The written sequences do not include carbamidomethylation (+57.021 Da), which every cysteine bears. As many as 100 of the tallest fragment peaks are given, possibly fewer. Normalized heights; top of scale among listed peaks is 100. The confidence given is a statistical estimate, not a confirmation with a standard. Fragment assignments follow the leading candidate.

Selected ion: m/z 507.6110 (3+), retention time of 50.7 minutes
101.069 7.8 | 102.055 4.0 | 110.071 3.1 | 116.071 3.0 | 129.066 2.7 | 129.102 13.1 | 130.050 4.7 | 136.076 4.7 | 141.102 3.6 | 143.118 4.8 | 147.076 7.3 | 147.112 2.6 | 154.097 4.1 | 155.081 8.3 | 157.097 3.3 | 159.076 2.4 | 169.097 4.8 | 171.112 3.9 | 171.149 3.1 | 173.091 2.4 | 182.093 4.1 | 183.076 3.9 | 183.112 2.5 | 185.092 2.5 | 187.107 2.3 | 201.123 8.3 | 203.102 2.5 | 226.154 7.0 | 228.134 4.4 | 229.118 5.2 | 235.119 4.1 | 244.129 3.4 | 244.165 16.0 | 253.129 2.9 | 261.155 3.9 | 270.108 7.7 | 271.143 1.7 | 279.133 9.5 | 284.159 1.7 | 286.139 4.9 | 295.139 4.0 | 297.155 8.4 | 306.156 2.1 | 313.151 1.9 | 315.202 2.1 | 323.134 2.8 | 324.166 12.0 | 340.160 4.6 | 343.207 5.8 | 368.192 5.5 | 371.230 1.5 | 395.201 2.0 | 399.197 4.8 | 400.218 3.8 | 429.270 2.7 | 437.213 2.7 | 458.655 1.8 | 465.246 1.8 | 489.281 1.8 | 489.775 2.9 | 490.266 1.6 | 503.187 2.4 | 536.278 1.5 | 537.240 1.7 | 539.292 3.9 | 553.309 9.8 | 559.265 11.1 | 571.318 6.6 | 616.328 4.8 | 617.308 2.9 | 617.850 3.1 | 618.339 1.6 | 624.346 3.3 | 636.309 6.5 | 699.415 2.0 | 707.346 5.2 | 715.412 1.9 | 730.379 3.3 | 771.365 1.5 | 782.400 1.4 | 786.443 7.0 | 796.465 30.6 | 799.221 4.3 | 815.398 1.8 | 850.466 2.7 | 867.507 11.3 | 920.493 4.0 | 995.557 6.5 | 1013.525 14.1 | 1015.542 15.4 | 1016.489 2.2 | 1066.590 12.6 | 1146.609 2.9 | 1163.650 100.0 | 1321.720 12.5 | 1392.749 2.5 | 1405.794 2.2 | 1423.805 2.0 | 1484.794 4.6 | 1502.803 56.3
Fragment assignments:
m/z 147.112: y1
m/z 244.165: y2
m/z 315.202: y3
m/z 571.318: y6
m/z 699.415: y7
m/z 796.465: y8
m/z 867.507: y9
m/z 995.557: y10
m/z 1066.590: y11
m/z 1163.650: y12
m/z 617.850: y13++
m/z 1321.720: y14
m/z 1392.749: y15
m/z 129.102: y1-H2O
m/z 226.154: y2-H2O
m/z 489.775: y10-NH3++
m/z 182.093: b2-H2O
m/z 183.076: b2-NH3
m/z 270.108: b3-NH3
m/z 340.160: b4-H2O
m/z 437.213: b5-H2O
m/z 636.309: b7-H2O
m/z 707.346: b8-H2O
m/z 101.069: a1
m/z 129.066: internal GA
m/z 141.102: internal AP-CO
m/z 159.076: internal AS
m/z 169.097: internal AP
m/z 297.155: internal PAQ
m/z 368.192: internal APAQ
m/z 465.246: internal PAQAP
m/z 553.309: internal PKGAQA
Candidates, best first:
1. QASAPAQAPKGAQAPK (0.99)
Mods: none; Formula: C65H109N21O21; Precursor mass error: +0.3 ppm; Share of listed intensity explained: 49%; Bond coverage: 13 of 15

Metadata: The sample under study is from Mus musculus. Undigested sample; no protease applied. Spectrometer: Q Exactive.